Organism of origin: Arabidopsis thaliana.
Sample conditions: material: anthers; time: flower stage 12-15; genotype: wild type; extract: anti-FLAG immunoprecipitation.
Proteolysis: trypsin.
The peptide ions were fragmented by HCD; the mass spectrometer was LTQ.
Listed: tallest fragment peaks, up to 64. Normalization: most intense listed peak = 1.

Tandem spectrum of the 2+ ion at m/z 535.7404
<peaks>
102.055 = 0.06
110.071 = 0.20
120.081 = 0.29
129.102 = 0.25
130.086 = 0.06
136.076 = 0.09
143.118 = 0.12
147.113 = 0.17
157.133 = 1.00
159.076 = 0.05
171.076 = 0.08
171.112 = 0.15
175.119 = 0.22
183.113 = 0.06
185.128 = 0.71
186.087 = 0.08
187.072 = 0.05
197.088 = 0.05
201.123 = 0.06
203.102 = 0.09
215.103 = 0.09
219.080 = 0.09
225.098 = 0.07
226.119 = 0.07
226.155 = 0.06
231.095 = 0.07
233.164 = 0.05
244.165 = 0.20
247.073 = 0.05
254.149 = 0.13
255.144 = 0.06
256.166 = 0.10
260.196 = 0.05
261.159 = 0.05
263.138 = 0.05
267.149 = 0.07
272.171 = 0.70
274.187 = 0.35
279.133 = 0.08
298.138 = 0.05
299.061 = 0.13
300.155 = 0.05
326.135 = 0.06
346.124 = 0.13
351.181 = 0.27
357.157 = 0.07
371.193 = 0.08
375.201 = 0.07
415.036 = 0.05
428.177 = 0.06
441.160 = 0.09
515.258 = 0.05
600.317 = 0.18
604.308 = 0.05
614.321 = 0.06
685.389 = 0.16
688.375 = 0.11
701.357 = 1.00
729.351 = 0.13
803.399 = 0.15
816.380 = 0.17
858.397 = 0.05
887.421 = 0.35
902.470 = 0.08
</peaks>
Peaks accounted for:
147.113	y1 +K
244.165	y2 +P
375.201	y3 +M
600.317	y5 +PQ
247.073	b2 +DM
129.102	y1-H2O
130.086	y1-NH3
226.155	y2-H2O
219.080	a2
110.071	imm H
Proposed sequence: DMSHPQMPK
Estimated confidence: highly likely
Modified residues: none | Precursor mass error: -2.1 ppm | Matched intensity: 14% | Precursor neutral mass: 1069.466 Da